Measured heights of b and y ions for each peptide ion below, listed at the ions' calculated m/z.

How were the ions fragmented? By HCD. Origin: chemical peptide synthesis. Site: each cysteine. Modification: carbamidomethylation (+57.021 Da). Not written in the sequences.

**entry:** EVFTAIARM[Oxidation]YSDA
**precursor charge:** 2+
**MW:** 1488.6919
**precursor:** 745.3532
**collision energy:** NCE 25
Mass;int;annotation
205.082;36;y2
229.118;83;b2
292.114;30;y3
376.187;29;b3
444.751;2;b8++
455.177;9;y4
477.234;19;b4
507.240;2;y9++
518.268;8;b9++
548.271;35;b5
557.763;6;y10++
599.800;5;b10++
602.213;8;y5
631.298;25;y11++
661.356;17;b6
700.829;12;b12++
732.393;6;b7
758.314;50;y6
829.351;100;y7
888.494;14;b8
942.435;87;y8
1013.472;59;y9
1035.529;15;b9
1114.520;48;y10
1198.593;24;b10
1261.588;35;y11
1285.625;10;b11

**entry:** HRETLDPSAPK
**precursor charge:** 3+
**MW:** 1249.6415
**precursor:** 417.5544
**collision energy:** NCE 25
Mass;int;annotation
147.113;4;y1
212.109;1;b3++
244.166;20;y2
250.147;18;y5++
262.632;5;b4++
294.167;1;b2
307.661;3;y6++
315.203;3;y3
319.174;7;b5++
376.688;100;b6++
402.235;5;y4
425.214;4;b7++
468.730;12;b8++
499.287;43;y5
504.249;12;b9++
524.258;4;b4
557.299;3;y10++
614.314;6;y6
637.342;3;b5
752.369;14;b6
1007.490;2;b9

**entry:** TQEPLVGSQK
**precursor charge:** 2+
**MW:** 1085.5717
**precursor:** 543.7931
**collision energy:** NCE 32
Mass;int;annotation
147.113;5;y1
230.114;72;b2
275.171;4;y2
359.156;18;b3
362.203;9;y3
364.719;9;y7++
419.225;36;y4
518.293;28;y5
631.377;11;y6
728.430;100;y7
857.473;39;y8

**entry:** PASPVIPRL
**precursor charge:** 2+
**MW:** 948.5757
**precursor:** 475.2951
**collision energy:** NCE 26
Mass;int;annotation
169.097;63;b2
256.129;70;b3
347.734;37;y6++
385.256;21;y3
391.250;32;y7++
409.748;2;b8++
452.250;3;b5
498.340;18;y4
565.334;3;b6
597.408;17;y5
694.461;100;y6
781.493;78;y7
852.530;31;y8

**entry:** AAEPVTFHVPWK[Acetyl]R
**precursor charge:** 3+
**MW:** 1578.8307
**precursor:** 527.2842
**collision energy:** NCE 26
Mass;int;annotation
143.081;21;b2
175.119;1;y1
272.124;6;b3
314.682;6;y4++
432.746;4;y6++
506.280;5;y7++
531.304;1;y3
556.804;21;y8++
606.338;10;y9++
628.357;30;y4
654.864;100;y10++
719.385;15;y11++
727.425;6;y5
754.904;7;y12++
864.484;6;y6
1011.552;2;y7
1112.600;2;y8

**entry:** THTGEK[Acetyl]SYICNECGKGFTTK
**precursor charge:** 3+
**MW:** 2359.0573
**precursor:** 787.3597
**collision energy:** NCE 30
Mass;int;annotation
147.113;19;y1
239.114;100;b2
248.160;16;y2
340.162;18;b3
348.669;4;b6++
349.208;8;y3
449.726;6;y8++
496.277;8;y4
553.298;32;y5
651.284;20;y11++
696.331;6;b6
707.826;6;y12++
731.817;4;b12++
738.414;24;y7
783.363;17;b7
832.874;13;y14++
898.445;33;y8
917.927;6;y15++
946.427;29;b8
1010.959;30;y17++
1027.488;15;y9
1059.510;20;b9
1061.483;79;y18++
1141.531;31;y10
1301.561;40;y11
1664.741;6;y14

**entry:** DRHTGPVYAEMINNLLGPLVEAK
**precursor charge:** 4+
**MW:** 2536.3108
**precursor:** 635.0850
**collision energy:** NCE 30
Mass;int;annotation
147.113;3;y1
218.150;6;y2
272.135;1;b2
284.135;1;b5++
328.703;14;y6++
332.662;2;b6++
347.193;9;y3
357.213;4;y7++
382.196;10;b7++
409.194;3;b3
413.755;3;y8++
446.261;9;y4
457.556;1;b12+++
463.728;13;b8++
495.570;2;b13+++
499.246;11;b9++
510.242;2;b4
533.584;19;b14+++
559.345;5;y5
563.767;72;b10++
567.263;4;b5
571.279;6;b15+++
629.288;73;b11++
656.398;27;y6
685.830;30;b12++
713.419;100;y7
742.851;52;b13++
763.385;10;b7
799.873;84;b14++
826.503;86;y8
856.415;18;b15++
926.448;5;b8
939.587;6;y9
941.467;1;b17++
997.485;3;b9
1053.630;3;y10
1126.528;7;b10
1167.673;2;y11
1257.568;4;b11
1370.652;1;b12

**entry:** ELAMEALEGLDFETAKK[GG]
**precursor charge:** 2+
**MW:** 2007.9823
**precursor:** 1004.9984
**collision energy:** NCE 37
Mass;int;annotation
243.134;73;b2
261.156;7;y1
314.171;97;b3
389.251;100;y2
445.212;16;b4
460.288;47;y3
561.336;73;y4
574.254;7;b5
645.291;19;b6
690.378;25;y5
837.446;39;y6
952.473;30;y7
1065.557;11;y8
1122.579;65;y9
1251.622;33;y10
1364.706;24;y11
1435.743;21;y12

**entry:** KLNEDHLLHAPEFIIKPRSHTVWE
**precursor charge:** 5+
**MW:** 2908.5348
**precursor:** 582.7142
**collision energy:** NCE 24
Mass;int;annotation
148.060;100;y1
242.186;5;b2
334.140;56;y2
367.533;3;b9+++
369.182;8;b6++
391.212;3;b10+++
425.725;5;b7++
466.577;8;b12+++
482.267;5;b8++
485.272;3;b4
534.256;5;y4
550.796;21;b9++
570.301;3;y9++
580.314;33;y14+++
586.315;33;b10++
600.299;8;b5
626.844;5;y10++
634.841;5;b11++
683.385;10;y11++
687.374;15;y17+++
699.362;10;b12++
737.358;8;b6
756.920;8;y12++
772.896;10;b13++
821.441;8;y13++
826.452;5;b21+++
829.438;5;b14++
850.442;5;b7
859.475;10;b22+++
869.967;8;y14++
963.526;5;b8